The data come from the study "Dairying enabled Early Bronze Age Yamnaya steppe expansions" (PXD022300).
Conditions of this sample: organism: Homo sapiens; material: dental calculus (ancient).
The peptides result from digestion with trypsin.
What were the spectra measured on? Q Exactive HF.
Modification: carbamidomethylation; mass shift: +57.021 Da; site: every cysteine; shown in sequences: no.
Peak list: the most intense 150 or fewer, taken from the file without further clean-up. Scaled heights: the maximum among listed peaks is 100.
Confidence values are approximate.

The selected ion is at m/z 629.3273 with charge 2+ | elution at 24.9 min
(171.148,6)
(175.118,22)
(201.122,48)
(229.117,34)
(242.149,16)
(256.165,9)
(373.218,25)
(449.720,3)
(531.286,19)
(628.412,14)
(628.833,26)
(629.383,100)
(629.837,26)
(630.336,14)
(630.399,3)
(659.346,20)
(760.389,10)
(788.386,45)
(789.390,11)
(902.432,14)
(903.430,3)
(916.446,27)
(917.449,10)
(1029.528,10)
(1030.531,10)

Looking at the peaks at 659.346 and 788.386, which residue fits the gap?
The gap is 129.040, which matches glutamate (E), residue mass 129.043.

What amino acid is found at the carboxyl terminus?
R (arginine).

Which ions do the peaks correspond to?
y1 +R 175.118; y3 +PT 373.218; y5 +GT 531.286; y6 +Q 659.346; y7 +E 788.386; y8 +Q 916.446; y9 +L 1029.528; b2 +DI 229.117; y8-H2O++ 449.720; a2 201.122; LQ internal 242.149; y7 13C 789.390; y8 13C 917.449; y9 13C 1030.531

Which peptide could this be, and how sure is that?
DILQEQGTPTR
Confidence: very high
Not ruled out: nothing close